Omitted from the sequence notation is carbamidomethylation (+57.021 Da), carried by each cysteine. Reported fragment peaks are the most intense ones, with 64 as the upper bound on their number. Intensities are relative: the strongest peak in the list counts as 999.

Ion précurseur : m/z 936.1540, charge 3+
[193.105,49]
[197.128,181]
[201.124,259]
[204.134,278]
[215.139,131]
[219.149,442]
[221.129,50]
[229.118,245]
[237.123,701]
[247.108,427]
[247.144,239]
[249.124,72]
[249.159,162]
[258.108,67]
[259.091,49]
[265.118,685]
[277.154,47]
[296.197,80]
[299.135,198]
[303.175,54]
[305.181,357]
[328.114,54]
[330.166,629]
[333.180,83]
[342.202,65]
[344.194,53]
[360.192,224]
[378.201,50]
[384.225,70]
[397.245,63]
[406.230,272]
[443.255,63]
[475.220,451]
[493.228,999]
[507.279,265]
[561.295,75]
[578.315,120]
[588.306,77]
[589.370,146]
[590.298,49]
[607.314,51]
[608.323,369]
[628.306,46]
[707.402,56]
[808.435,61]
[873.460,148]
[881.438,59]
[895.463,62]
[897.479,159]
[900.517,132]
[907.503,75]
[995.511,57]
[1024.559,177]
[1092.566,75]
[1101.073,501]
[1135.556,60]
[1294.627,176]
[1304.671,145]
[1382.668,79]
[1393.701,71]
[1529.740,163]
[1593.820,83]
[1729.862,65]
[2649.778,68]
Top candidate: YTIDLPSNISEIRPGQDVTVTTTTGK 99%
Mods: none | Molecular formula: C121H200N32O44 | Monoisotopic mass: 2805.4396 Da | Backbone bonds with an ion: 14 of 25 | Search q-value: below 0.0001 | Source protein: Aconitate hydratase (LOC100794803, I1LU53) | Residues: 926-951 | Stretches of unproven order: Y1-T2, P6-I9, S10-R13, P14-D17, G25-K26
Peak annotations: {"197.128": "internal-TI-H2O", "201.124": "internal-IS", "204.134": "y2+", "215.139": "internal-TI", "229.118": "internal-ID", "237.123": "a2+", "247.108": "b2-H2O+", "265.118": "b2+", "299.135": "internal-PSN", "305.181": "y3+", "330.166": "internal-TID", "342.202": "internal-IDL", "360.192": "b3-H2O+", "378.201": "b3+", "406.230": "y4+", "475.220": "b4-H2O+", "493.228": "b4+", "507.279": "y5+", "588.306": "b5-H2O+", "608.323": "y6+", "707.402": "y7+", "808.435": "y8+", "895.463": "y17++", "907.503": "y9+", "1092.566": "y21-NH3++", "1101.073": "y21++", "1304.671": "y13+"}

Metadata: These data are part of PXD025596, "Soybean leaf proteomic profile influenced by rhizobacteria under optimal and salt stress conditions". Sample: Glycine max. Sample details: material: leaf; setting: growth chamber, vermiculite; time: 28 days after planting. Peptides were produced with trypsin as the protease. Spectra were acquired on Q Exactive HF.